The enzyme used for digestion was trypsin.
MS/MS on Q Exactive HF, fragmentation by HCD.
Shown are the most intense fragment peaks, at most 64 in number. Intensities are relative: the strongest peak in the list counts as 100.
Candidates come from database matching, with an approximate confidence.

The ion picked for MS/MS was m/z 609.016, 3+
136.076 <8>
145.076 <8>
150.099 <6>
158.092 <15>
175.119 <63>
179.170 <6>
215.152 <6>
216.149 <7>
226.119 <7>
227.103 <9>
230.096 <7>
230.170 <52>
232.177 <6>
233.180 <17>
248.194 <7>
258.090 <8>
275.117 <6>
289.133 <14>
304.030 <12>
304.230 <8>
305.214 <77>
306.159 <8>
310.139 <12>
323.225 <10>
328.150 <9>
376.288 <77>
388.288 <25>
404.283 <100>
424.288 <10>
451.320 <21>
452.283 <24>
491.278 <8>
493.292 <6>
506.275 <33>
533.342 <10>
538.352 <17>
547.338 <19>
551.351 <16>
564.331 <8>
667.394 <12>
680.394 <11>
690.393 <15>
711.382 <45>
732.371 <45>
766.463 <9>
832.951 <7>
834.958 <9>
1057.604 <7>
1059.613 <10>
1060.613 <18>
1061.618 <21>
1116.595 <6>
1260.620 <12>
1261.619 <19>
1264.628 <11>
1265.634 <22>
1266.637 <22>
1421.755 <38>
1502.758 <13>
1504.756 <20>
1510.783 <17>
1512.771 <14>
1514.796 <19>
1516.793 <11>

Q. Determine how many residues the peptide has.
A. 10 residues in total.

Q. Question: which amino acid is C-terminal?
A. R = arginine.

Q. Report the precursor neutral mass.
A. Take the m/z, subtract 1.00728, multiply what remains by 3, and you get 1824.026 Da.

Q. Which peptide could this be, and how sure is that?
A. (tmtpro)-VPC(cam)K(tmtpro)PETVMR (99%)

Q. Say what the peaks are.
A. b1 404.283; tag ion 305.214; a1 376.288; y1 175.119; y9^2 711.382; y6 732.371; y9 1421.755; y4 506.275; b4^2 547.338; PC(cam)K(tmtpro) internal 690.393; y1-17 158.092; y2-17 289.133; PET-18 internal 310.139; PET internal 328.150; y2 306.159

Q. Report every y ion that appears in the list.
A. y1, y2, y4, y6 and y9.